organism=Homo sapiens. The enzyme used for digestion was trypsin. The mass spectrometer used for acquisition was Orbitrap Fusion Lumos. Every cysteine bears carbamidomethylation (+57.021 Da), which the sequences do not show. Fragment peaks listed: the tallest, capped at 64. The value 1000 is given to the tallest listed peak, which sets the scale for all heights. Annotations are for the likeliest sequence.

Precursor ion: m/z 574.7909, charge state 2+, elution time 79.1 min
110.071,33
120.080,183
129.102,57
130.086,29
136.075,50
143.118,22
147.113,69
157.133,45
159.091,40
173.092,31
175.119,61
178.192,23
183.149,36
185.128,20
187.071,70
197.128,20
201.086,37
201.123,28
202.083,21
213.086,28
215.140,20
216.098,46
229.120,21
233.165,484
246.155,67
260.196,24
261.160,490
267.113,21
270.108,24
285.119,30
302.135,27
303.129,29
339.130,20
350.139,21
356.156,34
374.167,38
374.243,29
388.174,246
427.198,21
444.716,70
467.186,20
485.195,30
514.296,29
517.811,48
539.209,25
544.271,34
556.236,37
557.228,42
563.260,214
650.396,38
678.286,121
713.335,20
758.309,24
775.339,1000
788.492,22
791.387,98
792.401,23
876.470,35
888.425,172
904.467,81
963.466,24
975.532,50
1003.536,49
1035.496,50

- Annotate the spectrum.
  175.119 = y(1)+ +R | 246.155 = y(2)+ +A | 563.260 = y(5)+ +GME | 678.286 = y(6)+ +D | 775.339 = y(7)+ +P | 388.174 = y(7)++ | 888.425 = y(8)+ +L | 444.716 = y(8)++ | 1035.496 = y(9)+ +F | 261.160 = b(2)+ +LF | 374.243 = b(3)+ +L | 758.309 = y(7)-NH3+ | 233.165 = a(2)+ | 173.092 = internal EA-CO | 201.086 = internal EA | 213.086 = internal PD | 270.108 = internal PDG | 120.080 = immonium F

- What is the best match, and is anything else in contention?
  LFLPDGMEAR (high, 99%)

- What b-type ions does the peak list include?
  b2 and b3.

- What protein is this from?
  Sarcolemmal membrane-associated protein (SLMAP, Q14BN4), residues 127 to 136.

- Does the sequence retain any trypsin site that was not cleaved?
  Zero missed sites.